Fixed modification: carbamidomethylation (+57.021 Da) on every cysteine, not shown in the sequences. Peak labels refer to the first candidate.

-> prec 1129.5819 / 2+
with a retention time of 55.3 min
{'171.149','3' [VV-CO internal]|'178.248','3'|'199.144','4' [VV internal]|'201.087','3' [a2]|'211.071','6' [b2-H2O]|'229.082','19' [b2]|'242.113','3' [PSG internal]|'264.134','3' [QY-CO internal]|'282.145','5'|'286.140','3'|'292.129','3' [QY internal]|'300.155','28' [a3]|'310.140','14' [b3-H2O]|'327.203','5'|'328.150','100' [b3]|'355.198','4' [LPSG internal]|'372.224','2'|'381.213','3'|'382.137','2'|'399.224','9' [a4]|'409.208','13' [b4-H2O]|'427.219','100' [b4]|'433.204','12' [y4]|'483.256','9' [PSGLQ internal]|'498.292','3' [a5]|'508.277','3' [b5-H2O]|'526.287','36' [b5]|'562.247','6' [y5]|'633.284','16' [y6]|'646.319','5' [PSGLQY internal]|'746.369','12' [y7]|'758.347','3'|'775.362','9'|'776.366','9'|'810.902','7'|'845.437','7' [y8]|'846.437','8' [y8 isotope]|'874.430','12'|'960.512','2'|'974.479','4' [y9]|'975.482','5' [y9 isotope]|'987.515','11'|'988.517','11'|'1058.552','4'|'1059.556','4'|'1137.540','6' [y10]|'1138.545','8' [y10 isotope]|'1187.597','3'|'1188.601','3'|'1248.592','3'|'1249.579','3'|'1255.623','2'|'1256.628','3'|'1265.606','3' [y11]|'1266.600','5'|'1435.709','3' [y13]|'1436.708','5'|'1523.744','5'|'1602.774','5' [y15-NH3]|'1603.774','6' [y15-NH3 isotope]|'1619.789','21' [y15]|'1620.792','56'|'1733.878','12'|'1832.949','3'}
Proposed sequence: (ac)-EGVVVLPSGLQYEVIAEGNDK (confidence 90%)
PTMs: acetylation on the N-terminus
Theoretical neutral mass: 2257.1478 Da
Bonds covered: 14 of 20
Order not shown by the fragments: E1-G2, P7-S8, G9-L10, G18-K21

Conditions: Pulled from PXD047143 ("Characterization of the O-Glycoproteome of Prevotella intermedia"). Biological source: Prevotella intermedia ATCC 25611 = DSM 20706. Recorded for this sample: strain: ATCC 25611. Enzyme used for proteolysis: trypsin. Mass spectrometer: Orbitrap Fusion Lumos. Fragmentation method: HCD.